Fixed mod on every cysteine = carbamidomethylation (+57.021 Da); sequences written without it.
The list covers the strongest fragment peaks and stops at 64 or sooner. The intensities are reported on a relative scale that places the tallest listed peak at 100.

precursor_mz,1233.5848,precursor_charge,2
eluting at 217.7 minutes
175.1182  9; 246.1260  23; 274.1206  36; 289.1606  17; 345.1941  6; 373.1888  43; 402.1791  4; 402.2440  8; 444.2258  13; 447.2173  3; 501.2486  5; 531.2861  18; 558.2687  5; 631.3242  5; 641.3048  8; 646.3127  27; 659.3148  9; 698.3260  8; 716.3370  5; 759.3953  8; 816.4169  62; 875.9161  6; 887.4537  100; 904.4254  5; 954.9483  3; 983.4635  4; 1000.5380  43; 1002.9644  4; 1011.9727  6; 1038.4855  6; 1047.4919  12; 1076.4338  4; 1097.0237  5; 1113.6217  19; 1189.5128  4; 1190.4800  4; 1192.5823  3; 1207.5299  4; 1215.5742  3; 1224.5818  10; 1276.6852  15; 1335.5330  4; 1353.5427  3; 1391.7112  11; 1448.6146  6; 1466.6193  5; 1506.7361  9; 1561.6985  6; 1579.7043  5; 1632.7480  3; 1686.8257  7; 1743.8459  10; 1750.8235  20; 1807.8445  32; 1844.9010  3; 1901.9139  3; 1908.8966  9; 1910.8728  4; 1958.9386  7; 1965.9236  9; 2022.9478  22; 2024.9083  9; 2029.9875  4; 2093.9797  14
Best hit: CLVAGGTGPM(ox)DDYLIAGLDEINR [high, 95%]; alternatively CLVAGGTGP(ox)MDDYLIAGLDEINR [very low, 5%]
Modifications: oxidation on M10
Formula: C104H168N28O37S2
Mass error: -0.7 ppm
Share of listed intensity explained: 94%
Bond coverage: 20 of 22
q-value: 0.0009
Specificity: one end was not made by the enzyme
Fragment ions for the first candidate:
- 175.1182: y1
- 246.1260: a2
- 274.1206: b2
- 289.1606: y2
- 345.1941: a3
- 373.1888: b3
- 402.2440: y3
- 444.2258: b4
- 501.2486: b5
- 531.2861: y4
- 558.2687: b6
- 631.3242: a7
- 641.3048: b7-18
- 646.3127: y5
- 659.3148: b7
- 698.3260: b8-18
- 716.3370: b8
- 759.3953: y6
- 816.4169: y7
- 875.9161: y15^2+
- 887.4537: y8
- 904.4254: y16^2+
- 954.9483: y17^2+
- 983.4635: y18^2+
- 1000.5380: y9
- 1002.9644: y19-18^2+
- 1011.9727: y19^2+
- 1038.4855: y20-18^2+
- 1047.4919: y20^2+
- 1097.0237: y21^2+
- 1113.6217: y10
- 1190.4800: b12
- 1224.5818: prec-18^2+
- 1276.6852: y11
- 1335.5330: b13-18
- 1353.5427: b13
- 1391.7112: y12
- 1448.6146: b14-18
- 1466.6193: b14
- 1506.7361: y13
- 1561.6985: b15-18
- 1579.7043: b15
- 1686.8257: y15-64
- 1743.8459: y16-64
- 1750.8235: y15
- 1807.8445: y16
- 1844.9010: y17-64
- 1901.9139: y18-64
- 1908.8966: y17
- 1958.9386: y19-64
- 1965.9236: y18
- 2022.9478: y19
- 2093.9797: y20

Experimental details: Experimental condition: organism: Synechococcus; treatment: cyanophage infection. The peptides result from digestion with trypsin. Which instrument and fragmentation? Q Exactive and HCD.